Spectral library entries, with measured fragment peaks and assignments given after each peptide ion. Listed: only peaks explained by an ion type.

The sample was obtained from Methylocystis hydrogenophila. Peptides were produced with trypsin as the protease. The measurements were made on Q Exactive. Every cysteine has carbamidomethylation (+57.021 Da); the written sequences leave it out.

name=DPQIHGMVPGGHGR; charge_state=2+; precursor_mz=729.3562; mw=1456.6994
[101.0714] 25 (Q immonium)
[110.0716] 7 (H immonium)
[175.1186] 5 (y1)
[185.0921] 3 (a2)
[213.0865] 3 (b2)
[226.1187] 13 (PQ internal)
[323.1363] 5 (b3-H2O)
[339.2024] 9 (PQI internal)
[341.1456] 27 (b3)
[425.1949] 4 (HGMV internal)
[426.2376] 5 (a4)
[454.2299] 11 (b4)
[476.2617] 6 (PQIH internal)
[502.7459] 30 (y10²⁺)
[559.2882] 11 (y11²⁺)
[580.2950] 49 (y6)
[591.2888] 9 (b5)
[614.8057] 7 (y12-NH3²⁺)
[623.3165] 4 (y12²⁺)
[648.3128] 4 (b6)
[664.3231] 3 (PQIHGM internal)
[671.8435] 100 (y13²⁺)
[679.3643] 11 (y7)
[720.3524] 8 (p-H2O²⁺)
[779.3519] 5 (b7)
[810.4048] 10 (y8)
[867.4252] 58 (y9)
[878.4204] 9 (b8)
[1004.4843] 69 (y10)
[1117.5682] 14 (y11)
Chance of being right: 99%